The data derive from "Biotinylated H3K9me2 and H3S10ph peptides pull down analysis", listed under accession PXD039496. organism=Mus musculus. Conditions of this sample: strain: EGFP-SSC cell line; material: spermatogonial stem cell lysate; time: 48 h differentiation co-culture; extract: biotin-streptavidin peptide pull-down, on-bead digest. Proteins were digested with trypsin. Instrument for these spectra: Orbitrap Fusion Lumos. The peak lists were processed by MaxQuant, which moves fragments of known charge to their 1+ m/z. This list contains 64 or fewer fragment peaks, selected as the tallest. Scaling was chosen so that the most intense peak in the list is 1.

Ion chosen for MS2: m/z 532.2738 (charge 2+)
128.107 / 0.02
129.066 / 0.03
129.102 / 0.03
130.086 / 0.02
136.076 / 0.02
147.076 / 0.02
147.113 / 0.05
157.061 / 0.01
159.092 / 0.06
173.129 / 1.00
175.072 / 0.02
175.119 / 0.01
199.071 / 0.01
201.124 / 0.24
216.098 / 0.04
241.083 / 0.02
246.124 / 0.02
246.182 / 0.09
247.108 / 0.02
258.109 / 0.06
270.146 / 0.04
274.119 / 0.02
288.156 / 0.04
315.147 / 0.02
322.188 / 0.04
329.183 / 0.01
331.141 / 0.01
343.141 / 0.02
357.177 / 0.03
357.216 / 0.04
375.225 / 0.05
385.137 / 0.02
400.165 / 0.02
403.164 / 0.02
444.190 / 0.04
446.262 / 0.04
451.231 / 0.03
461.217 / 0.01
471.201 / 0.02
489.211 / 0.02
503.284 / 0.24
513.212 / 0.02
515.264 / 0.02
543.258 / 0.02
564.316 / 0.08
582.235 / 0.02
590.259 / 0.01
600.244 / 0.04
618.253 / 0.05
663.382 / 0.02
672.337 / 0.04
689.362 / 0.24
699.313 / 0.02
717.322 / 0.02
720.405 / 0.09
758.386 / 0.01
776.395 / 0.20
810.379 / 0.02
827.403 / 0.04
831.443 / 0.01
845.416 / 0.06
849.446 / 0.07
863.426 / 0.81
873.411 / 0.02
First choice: SLSSWGAEVK (prob. 99%)
Modified residues: none; Formula: C47H74N12O16; Monoisotopic mass: 1062.5346 Da; Precursor error: -1.4 ppm; Cleavages seen: 8 of 9; Source protein: Poly [ADP-ribose] polymerase (Parp1, Q921K2); Taxon: Mus musculus; Cleavage: one end was not made by the enzyme; Stretches of unproven order: S1-L2
Peaks accounted for:
128.107 / 0.02 <?>
129.066 / 0.03 <GA internal>
129.102 / 0.03 <y1-H2O>
130.086 / 0.02 <y1-NH3>
136.076 / 0.02 <?>
147.076 / 0.02 <SS-CO internal>
147.113 / 0.05 <y1>
157.061 / 0.01 <SS-H2O internal>
159.092 / 0.06 <Imm-W>
173.129 / 1.00 <a2>
175.072 / 0.02 <SS internal>
175.119 / 0.01 <?>
199.071 / 0.01 <?>
201.124 / 0.24 <b2>
216.098 / 0.04 <?>
241.083 / 0.02 <?>
246.124 / 0.02 <SW-CO internal>
246.182 / 0.09 <y2>
247.108 / 0.02 <?>
258.109 / 0.06 <GAE internal>
270.146 / 0.04 <b3-H2O>
274.119 / 0.02 <SW internal>
288.156 / 0.04 <b3>
315.147 / 0.02 <WGA internal>
322.188 / 0.04 <?>
329.183 / 0.01 <?>
331.141 / 0.01 <SWG internal>
343.141 / 0.02 <?>
357.177 / 0.03 <b4-H2O>
357.216 / 0.04 <y3-H2O>
375.225 / 0.05 <y3>
385.137 / 0.02 <?>
400.165 / 0.02 <?>
403.164 / 0.02 <?>
444.190 / 0.04 <WGAE internal>
446.262 / 0.04 <y4>
451.231 / 0.03 <?>
461.217 / 0.01 <?>
471.201 / 0.02 <?>
489.211 / 0.02 <?>
503.284 / 0.24 <y5>
513.212 / 0.02 <?>
515.264 / 0.02 <?>
543.258 / 0.02 <b5-H2O>
564.316 / 0.08 <?>
582.235 / 0.02 <?>
590.259 / 0.01 <?>
600.244 / 0.04 <?>
618.253 / 0.05 <?>
663.382 / 0.02 <?>
672.337 / 0.04 <y6-NH3>
689.362 / 0.24 <y6>
699.313 / 0.02 <?>
717.322 / 0.02 <?>
720.405 / 0.09 <?>
758.386 / 0.01 <y7-H2O>
776.395 / 0.20 <y7>
810.379 / 0.02 <?>
827.403 / 0.04 <?>
831.443 / 0.01 <?>
845.416 / 0.06 <y8-H2O>
849.446 / 0.07 <?>
863.426 / 0.81 <y8>
873.411 / 0.02 <?>